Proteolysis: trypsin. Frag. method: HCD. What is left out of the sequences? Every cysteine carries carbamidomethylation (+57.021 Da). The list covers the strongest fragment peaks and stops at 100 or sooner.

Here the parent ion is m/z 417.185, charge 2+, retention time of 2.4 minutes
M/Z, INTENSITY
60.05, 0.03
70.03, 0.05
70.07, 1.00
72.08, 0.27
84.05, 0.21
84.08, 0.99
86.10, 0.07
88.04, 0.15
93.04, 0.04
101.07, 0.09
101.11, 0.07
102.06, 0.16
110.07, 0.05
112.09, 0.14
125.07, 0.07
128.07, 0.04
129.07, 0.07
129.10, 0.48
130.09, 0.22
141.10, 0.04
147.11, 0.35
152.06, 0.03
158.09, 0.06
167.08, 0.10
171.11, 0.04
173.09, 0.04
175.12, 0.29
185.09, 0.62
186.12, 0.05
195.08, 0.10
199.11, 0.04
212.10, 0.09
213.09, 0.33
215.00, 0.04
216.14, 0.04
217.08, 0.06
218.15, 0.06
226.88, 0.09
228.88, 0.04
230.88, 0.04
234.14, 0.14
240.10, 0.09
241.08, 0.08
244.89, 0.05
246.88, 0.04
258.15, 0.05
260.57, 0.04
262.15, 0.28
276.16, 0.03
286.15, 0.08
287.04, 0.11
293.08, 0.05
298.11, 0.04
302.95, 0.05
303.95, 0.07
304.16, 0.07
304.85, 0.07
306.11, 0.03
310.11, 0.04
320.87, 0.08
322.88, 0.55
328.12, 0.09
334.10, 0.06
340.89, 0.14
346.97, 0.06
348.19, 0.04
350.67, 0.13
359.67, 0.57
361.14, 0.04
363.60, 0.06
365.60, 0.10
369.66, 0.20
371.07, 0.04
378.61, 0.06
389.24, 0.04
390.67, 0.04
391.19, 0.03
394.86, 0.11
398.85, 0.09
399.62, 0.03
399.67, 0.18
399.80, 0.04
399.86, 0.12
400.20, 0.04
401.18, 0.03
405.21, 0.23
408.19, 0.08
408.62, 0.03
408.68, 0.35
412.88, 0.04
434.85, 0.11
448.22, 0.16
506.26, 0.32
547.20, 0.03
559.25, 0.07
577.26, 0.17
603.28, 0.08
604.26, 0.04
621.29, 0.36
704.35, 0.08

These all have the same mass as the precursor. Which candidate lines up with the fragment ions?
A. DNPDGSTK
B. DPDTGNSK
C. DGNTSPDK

DPDTGNSK, listed as B.

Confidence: almost certain, 99%
Annotation: 60.05 -> imm(S), 70.07 -> imm(P), 84.08 -> imm(K-NH3), 88.04 -> a1, 101.11 -> imm(K), 129.10 -> y1-H2O, 130.09 -> y1-NH3, 147.11 -> y1, 185.09 -> a2, 195.08 -> b2-H2O, 213.09 -> b2, 216.14 -> y2-H2O, 234.14 -> y2, 310.11 -> b3-H2O, 328.12 -> b3, 348.19 -> y3, 350.67 -> y7-H2O++, 359.67 -> y7++, 405.21 -> y4, 408.68 -> prec-NH3++, 506.26 -> y5, 603.28 -> y6-H2O, 604.26 -> y6-NH3, 621.29 -> y6